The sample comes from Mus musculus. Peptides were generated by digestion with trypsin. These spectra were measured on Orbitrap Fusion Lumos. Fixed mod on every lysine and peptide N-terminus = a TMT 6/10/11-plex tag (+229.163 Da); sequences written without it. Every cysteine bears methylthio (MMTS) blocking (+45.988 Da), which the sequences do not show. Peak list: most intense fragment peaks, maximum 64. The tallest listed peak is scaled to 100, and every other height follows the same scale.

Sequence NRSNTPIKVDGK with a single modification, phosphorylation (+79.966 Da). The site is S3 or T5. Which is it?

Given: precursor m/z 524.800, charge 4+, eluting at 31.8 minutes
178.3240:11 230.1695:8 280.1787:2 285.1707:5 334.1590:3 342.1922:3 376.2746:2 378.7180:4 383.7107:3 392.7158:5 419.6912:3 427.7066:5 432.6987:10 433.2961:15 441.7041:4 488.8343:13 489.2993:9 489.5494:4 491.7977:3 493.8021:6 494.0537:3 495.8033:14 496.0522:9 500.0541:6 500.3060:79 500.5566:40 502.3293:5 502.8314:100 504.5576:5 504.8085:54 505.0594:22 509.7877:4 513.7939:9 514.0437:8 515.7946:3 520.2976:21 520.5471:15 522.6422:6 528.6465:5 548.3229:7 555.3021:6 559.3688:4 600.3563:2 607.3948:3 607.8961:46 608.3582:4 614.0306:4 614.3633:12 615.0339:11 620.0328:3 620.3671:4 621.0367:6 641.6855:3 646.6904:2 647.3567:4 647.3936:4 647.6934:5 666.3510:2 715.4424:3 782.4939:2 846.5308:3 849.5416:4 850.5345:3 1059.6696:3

Take b3++ at 334.1590 and y9++ at 715.4424: this evidence fits S3 and not T5. NRS[Phospho]NTPIKVDGK, modified at S3.

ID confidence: 98%
Fragment matches:
- 502.83: y5++
- 607.90: y7++
- 520.30: precursor-H2O++++
- 520.55: precursor-NH3++++
- 433.30: y2
- 432.70: b5-H2O++
- 230.17: intact tag
- 548.32: y3
- 555.30: b10+++
- 392.72: b5-H3PO4++
- 285.17: b3-H3PO4++
- 441.70: b5++
- 647.39: y4
- 559.37: y6++
- 715.44: y9++
- 334.16: b3++
- 342.19: b4-H3PO4++
- 376.27: y1
- 782.49: PIKVD internal